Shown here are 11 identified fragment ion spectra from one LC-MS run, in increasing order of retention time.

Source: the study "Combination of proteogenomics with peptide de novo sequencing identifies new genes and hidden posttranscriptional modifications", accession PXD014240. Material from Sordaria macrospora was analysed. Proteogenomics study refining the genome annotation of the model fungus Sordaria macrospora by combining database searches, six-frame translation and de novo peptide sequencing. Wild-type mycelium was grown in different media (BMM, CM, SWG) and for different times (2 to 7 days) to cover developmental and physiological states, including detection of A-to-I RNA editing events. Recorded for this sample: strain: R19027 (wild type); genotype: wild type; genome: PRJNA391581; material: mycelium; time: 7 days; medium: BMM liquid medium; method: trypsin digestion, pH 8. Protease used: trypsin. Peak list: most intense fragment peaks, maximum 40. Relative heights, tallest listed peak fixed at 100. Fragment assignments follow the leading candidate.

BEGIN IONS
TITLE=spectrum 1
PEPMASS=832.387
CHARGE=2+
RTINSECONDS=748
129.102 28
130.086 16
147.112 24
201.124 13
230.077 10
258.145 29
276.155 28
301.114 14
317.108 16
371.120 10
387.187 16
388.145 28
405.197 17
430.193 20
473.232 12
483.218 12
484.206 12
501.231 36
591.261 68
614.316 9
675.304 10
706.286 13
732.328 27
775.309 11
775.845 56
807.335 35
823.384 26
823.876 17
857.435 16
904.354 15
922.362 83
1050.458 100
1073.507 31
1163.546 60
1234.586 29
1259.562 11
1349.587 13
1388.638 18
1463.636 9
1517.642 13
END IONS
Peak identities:
y(1)-H2O 129.10
y(1)-NH3 130.09
y(1) 147.11
b(2) 201.12
internal ND 230.08
y(2)-H2O 258.15
y(2) 276.16
internal NDA 301.11
internal SND 317.11
y(3)-H2O 387.19
internal SNDA 388.15
y(3) 405.20
b(4) 430.19
a(5) 473.23
b(5)-H2O 483.22
b(5)-NH3 484.21
b(5) 501.23
y(5) 591.26
b(6) 614.32
y(12)++ 675.30
y(6) 706.29
y(13)++ 732.33
y(14)++ 775.85
y(7) 807.34
p-H2O++ 823.38
p-NH3++ 823.88
b(8) 857.44
y(8)-H2O 904.35
y(8) 922.36
y(9) 1050.46
b(10) 1073.51
y(10) 1163.55
y(11) 1234.59
b(12) 1259.56
y(12) 1349.59
y(13) 1463.64
b(14) 1517.64
Proposed sequence: ISNDALKDTDGEEEK, 99%
Monoisotopic mass: 1662.7584 Da
Cleavages seen: 13 of 14
Protein: aldehyde dehydrogenase (NAD(+)) (SMACR_03754, A0A8S8ZIJ7)
Observed mass: 1662.759 Da
Stretches of unproven order: G11-E12

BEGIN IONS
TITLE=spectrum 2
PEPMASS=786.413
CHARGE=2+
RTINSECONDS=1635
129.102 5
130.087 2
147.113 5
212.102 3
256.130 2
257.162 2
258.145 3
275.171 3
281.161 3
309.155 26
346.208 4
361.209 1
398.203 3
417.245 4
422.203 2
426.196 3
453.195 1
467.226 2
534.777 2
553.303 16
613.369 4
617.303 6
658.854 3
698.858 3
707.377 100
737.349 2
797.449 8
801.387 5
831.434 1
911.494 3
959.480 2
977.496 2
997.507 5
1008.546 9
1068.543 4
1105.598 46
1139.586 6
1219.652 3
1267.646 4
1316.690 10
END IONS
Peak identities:
y(1)-H2O 129.10
y(1)-NH3 130.09
y(1) 147.11
internal PN 212.10
b(3) 256.13
y(2)-H2O 257.16
y(2)-NH3 258.15
y(2) 275.17
internal PPN 309.16
y(3) 346.21
y(4) 417.25
b(5) 467.23
y(11)++ 553.30
y(6) 613.37
internal PPNPPN 617.30
y(13)++ 658.85
y(14)-NH3++ 698.86
y(14)++ 707.38
y(8) 797.45
y(9) 911.49
y(10) 1008.55
y(11) 1105.60
y(12) 1219.65
y(13) 1316.69
Proposed sequence: SAPPNPPNPSPVAAQK, 99%
Monoisotopic mass: 1570.8104 Da
Cleavages seen: 12 of 15
Protein: Mediator complex subunit 15 KIX domain-containing protein (SMACR_08077, A0A8S8ZQY3)
Observed mass: 1570.811 Da
Stretches of unproven order: S1-A2, P9-S10, P11-V12

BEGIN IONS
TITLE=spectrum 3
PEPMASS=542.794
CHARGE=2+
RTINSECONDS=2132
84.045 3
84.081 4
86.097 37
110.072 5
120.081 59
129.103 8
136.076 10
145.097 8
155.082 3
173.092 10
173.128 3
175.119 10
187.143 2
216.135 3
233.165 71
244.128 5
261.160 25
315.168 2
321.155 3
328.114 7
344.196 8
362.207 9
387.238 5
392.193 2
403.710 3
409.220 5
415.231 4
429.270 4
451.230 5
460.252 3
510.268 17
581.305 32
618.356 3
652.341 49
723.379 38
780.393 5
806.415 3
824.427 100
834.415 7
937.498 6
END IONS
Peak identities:
imm(L/I) 86.10
imm(F) 120.08
imm(Y) 136.08
internal TA-CO 145.10
internal TA-H2O 155.08
internal TA 173.09
y(1) 175.12
a(2) 233.17
internal TAA 244.13
b(2) 261.16
internal TAAA 315.17
y(2)-NH3 321.16
b(3)-H2O 344.20
b(3) 362.21
y(3)-NH3 392.19
y(8)-H2O++ 403.71
y(3) 409.22
b(4)-H2O 415.23
y(9)-H2O++ 460.25
y(4) 510.27
y(5) 581.31
y(6) 652.34
y(7) 723.38
y(8)-H2O 806.42
y(8) 824.43
Proposed sequence: FLTAAATAYR, 99%
Monoisotopic mass: 1083.5713 Da
Cleavages seen: 7 of 9
Protein: Vacuolar protein sorting-associated protein 54 C-terminal domain-containing protein (SMACR_03240, A0A8S8ZY22)
Observed mass: 1083.573 Da
Stretches of unproven order: F1-L2, A8-Y9

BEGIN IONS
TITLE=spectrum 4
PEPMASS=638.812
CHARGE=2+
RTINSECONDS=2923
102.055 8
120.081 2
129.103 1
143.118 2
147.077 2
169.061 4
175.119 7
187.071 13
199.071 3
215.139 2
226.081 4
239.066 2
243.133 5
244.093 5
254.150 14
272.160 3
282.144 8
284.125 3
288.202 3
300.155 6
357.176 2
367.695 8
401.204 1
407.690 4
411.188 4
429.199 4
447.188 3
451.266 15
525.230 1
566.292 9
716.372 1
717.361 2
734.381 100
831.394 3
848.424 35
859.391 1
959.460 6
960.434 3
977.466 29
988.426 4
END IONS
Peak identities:
a(1) 102.06
b(2)-H2O 169.06
y(1) 175.12
b(2) 187.07
internal IE-CO 215.14
internal EN-H2O 226.08
internal IE 243.13
internal EN 244.09
a(3) 272.16
b(3)-H2O 282.14
internal PAD 284.13
y(2) 288.20
b(3) 300.16
internal IEN 357.18
y(6)++ 367.70
a(4) 401.20
b(4)-H2O 411.19
b(4) 429.20
internal PADY 447.19
y(3) 451.27
b(5)-H2O 525.23
y(4) 566.29
y(6)-H2O 716.37
y(6)-NH3 717.36
y(6) 734.38
y(7)-NH3 831.39
y(7) 848.42
y(8)-H2O 959.46
y(8)-NH3 960.43
y(8) 977.47
Proposed sequence: EGIENPADYIR, 99%
Monoisotopic mass: 1275.6095 Da
Cleavages seen: 8 of 10
Protein: phospholipase D (SMACR_01005, A0A8S8ZX31)
Observed mass: 1275.609 Da
Stretches of unproven order: E1-G2, P6-A7

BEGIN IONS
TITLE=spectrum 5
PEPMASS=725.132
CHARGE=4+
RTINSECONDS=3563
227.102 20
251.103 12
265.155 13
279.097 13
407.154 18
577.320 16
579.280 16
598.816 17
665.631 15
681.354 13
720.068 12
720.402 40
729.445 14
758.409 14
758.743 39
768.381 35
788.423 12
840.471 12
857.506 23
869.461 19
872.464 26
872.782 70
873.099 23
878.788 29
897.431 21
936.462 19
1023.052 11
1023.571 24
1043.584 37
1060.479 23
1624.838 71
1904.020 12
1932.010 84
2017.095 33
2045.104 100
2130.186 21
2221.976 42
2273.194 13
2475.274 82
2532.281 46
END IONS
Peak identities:
y(2) 265.16
b(20)+++ 720.07
b(21)+++ 758.41
b(19)++ 1023.05
b(15) 1624.84
a(18) 1904.02
b(18) 1932.01
b(19) 2045.10
b(21) 2273.19
b(23) 2475.27
b(24) 2532.28
Proposed sequence: GGREIAEVSRPNTKEPPILIDSDGTVF, 90%
Monoisotopic mass: 2896.4931 Da
Cleavages seen: 8 of 26
Protein: Uncharacterized protein (SMACR_03939, A0A8S9A350)
Observed mass: 2896.499 Da
Stretches of unproven order: G1-E15, P16-I18, S22-D23, V26-F27
Further peaks fit a co-eluting peptide: YDQWQQDILIK (2+, m/z 725.37): b(2) 279.10, b(3) 407.15, y(6) 729.45, y(7) 857.51, y(8) 1043.58

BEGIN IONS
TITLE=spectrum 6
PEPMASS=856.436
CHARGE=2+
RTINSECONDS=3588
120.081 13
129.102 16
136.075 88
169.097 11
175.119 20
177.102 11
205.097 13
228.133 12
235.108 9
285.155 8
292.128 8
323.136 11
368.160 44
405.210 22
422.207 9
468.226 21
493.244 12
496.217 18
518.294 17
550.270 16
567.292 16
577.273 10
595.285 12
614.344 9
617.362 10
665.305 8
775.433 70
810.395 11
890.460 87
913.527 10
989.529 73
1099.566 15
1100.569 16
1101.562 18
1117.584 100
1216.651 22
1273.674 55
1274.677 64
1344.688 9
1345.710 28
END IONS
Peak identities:
imm(F) 120.08
imm(Y) 136.08
y(1) 175.12
a(2) 177.10
b(2) 205.10
internal VQ 228.13
internal YA 235.11
internal GVQ 285.16
internal YAG 292.13
b(3) 368.16
y(3) 405.21
a(5) 468.23
b(5) 496.22
y(4) 518.29
a(6) 567.29
b(6)-H2O 577.27
b(6) 595.29
y(5) 617.36
y(7) 775.43
y(8) 890.46
y(9) 989.53
y(10)-H2O 1099.57
y(10)-NH3 1100.57
y(10) 1117.58
y(11) 1216.65
y(12) 1273.67
y(12) isotope 1274.68
Proposed sequence: GFYAGVQVDGTVITER, 99%
Monoisotopic mass: 1710.8577 Da
Cleavages seen: 12 of 15
Protein: Ysc84 actin-binding domain-containing protein (SMACR_08560, A0A8S9A4L9)
Observed mass: 1710.857 Da
Stretches of unproven order: G1-F2, G10-T11, T14-E15

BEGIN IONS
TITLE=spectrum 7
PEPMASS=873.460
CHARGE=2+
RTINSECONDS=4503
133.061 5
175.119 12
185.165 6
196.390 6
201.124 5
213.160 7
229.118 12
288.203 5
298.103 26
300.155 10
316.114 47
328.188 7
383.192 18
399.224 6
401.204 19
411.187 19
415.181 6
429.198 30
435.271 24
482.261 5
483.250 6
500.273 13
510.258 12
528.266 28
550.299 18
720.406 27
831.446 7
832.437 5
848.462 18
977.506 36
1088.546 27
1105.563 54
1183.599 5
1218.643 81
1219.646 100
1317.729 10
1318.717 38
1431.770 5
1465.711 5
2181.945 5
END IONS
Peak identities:
y(1) 175.12
internal LV-CO 185.17
internal DL-CO 201.12
internal LV 213.16
internal DL 229.12
y(2) 288.20
b(3)-H2O 298.10
internal ADL 300.16
b(3) 316.11
internal DLV 328.19
internal ADLV 399.22
a(4) 401.20
b(4)-H2O 411.19
b(4) 429.20
y(3) 435.27
a(5) 500.27
b(5)-H2O 510.26
b(5) 528.27
y(4) 550.30
y(6) 720.41
y(7) 848.46
y(8) 977.51
y(9)-NH3 1088.55
y(9) 1105.56
y(10) 1218.64
y(10) isotope 1219.65
Proposed sequence: EADLVIQEQGIDFIR, 99%
Monoisotopic mass: 1744.8996 Da
Cleavages seen: 11 of 14
Protein: Armadillo repeat-containing protein 8 (SMACR_02425, A0A8S8ZQN9)
Observed mass: 1744.905 Da
Stretches of unproven order: E1-D3, G10-I11

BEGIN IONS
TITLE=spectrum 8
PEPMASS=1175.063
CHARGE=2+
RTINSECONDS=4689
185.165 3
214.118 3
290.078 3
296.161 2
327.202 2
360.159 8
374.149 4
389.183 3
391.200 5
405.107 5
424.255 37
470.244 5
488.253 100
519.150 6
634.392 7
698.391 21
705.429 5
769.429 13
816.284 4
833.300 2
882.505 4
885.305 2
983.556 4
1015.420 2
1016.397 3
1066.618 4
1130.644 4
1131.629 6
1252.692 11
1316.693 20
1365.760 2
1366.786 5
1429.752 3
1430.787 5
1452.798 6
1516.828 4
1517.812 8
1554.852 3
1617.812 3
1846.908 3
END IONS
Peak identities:
b(2) 214.12
internal C[Carbamidomethyl]E 290.08
y(3)-CH4SO 327.20
b(3) 374.15
y(3) 391.20
internal C[Carbamidomethyl]ED 405.11
y(4)-CH4SO 424.26
y(4)-H2O 470.24
y(4) 488.25
internal NC[Carbamidomethyl]ED 519.15
y(6)-CH4SO 634.39
y(6) 698.39
y(7)-CH4SO 705.43
y(7) 769.43
b(7)-NH3 816.28
b(7) 833.30
y(8) 882.51
y(9) 983.56
b(9)-H2O 1015.42
b(9)-NH3 1016.40
y(10) 1130.64
y(12)-CH4SO 1252.69
y(12) 1316.69
y(13) 1429.75
y(14) 1516.83
y(17) 1846.91
Proposed sequence: VNC[Carbamidomethyl]EDNTSLGEFTLAPIPPM[Oxidation]K, 99%
Monoisotopic mass: 2348.1028 Da
Cleavages seen: 13 of 20
Protein: non-chaperonin molecular chaperone ATPase (SMACR_04972, A0A8S8ZGD3)
Observed mass: 2348.111 Da
Stretches of unproven order: V1-N2, D5-T7, G10-E11, P16-I17, P19-K21

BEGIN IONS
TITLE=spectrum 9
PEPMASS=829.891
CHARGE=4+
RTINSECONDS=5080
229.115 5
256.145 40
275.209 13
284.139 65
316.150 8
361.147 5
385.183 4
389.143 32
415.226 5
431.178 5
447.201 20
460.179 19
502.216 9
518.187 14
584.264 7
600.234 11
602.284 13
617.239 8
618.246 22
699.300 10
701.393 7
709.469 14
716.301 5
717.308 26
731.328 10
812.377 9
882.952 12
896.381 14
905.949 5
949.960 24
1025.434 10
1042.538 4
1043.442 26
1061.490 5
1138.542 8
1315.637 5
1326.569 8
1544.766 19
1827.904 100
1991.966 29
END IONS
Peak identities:
y(2) 275.21
internal PWT 385.18
internal PWY 447.20
y(6) 709.47
b(9) 896.38
y(16)-NH3++ 905.95
b(10)-H2O 1025.43
b(10) 1043.44
b(12) 1326.57
y(14) 1544.77
y(16) 1827.90
Proposed sequence: SDSAM[Oxidation]ALFGFPWYPWTEGTNM[Oxidation]ADAHLIKK, 90%
Monoisotopic mass: 3315.5369 Da
Cleavages seen: 7 of 28
Protein: Monooxygenase (SMACR_00546, A0A8S9A5L4)
Observed mass: 3315.535 Da
Stretches of unproven order: S1-G9, P11-W12, P14-W15, T16-D23, A24-I27

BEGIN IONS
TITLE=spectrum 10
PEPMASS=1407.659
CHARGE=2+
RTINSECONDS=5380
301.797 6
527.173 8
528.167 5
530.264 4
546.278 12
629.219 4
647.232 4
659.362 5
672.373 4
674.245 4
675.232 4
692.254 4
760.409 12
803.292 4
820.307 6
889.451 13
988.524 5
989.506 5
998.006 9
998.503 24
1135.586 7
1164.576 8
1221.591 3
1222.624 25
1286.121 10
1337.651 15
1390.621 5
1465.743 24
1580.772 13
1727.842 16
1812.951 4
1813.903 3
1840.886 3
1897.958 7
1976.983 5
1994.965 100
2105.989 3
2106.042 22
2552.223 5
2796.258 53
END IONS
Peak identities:
b(5)-H2O 527.17
internal PGLFD 530.26
y(5) 546.28
y(6) 659.36
b(6)-H2O 674.25
b(6)-NH3 675.23
b(6) 692.25
y(7) 760.41
b(7)-NH3 803.29
b(7) 820.31
y(8) 889.45
y(9) 988.52
y(18)++ 998.01
y(10) 1135.59
y(11) 1222.62
y(12) 1337.65
y(13) 1465.74
y(14) 1580.77
y(15) 1727.84
y(17) 1897.96
y(18)-H2O 1976.98
y(19)-NH3 2106.04
y(23)-H2O 2552.22
Proposed sequence: EDENGFQPGLFDKDSFVETLGGWAR, 99%
Monoisotopic mass: 2813.2933 Da
Cleavages seen: 14 of 24
Protein: Biotin carboxylase (SMACR_09567, A0A8S8ZG96)
Observed mass: 2813.303 Da
Stretches of unproven order: E1-F6, G9-L10, G21-R25

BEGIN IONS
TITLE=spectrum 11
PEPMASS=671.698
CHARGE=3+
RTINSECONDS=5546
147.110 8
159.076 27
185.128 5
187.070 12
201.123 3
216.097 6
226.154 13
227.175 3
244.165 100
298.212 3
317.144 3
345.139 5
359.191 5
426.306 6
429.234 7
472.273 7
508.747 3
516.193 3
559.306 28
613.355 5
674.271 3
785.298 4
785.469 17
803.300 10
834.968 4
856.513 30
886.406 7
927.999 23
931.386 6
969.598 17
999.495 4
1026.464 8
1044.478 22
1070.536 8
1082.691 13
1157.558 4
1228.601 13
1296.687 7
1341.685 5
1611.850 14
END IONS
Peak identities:
y(1) 147.11
b(2) 159.08
internal LA 185.13
internal GE 187.07
internal LS 201.12
b(3) 216.10
y(2)-H2O 226.15
internal LL 227.18
y(2) 244.17
internal LLA 298.21
a(4) 317.14
b(4) 345.14
y(3) 359.19
internal KLLA 426.31
internal LSLD 429.23
y(4) 472.27
y(5) 559.31
b(7) 674.27
b(8)-H2O 785.30
y(7) 785.47
b(8) 803.30
y(15)++ 834.97
y(8) 856.51
y(17)++ 928.00
b(9) 931.39
y(9) 969.60
b(10)-H2O 1026.46
b(10) 1044.48
y(10) 1082.69
b(11) 1157.56
b(12) 1228.60
b(13) 1341.69
Proposed sequence: SAGEEEAEKLLALLSLDPK, 99%
Monoisotopic mass: 2012.0678 Da
Cleavages seen: 15 of 18
Protein: Diphthine--ammonia ligase (SMACR_04330, A0A8S9A1V8)
Observed mass: 2012.072 Da
Stretches of unproven order: S1-A2, E5-A7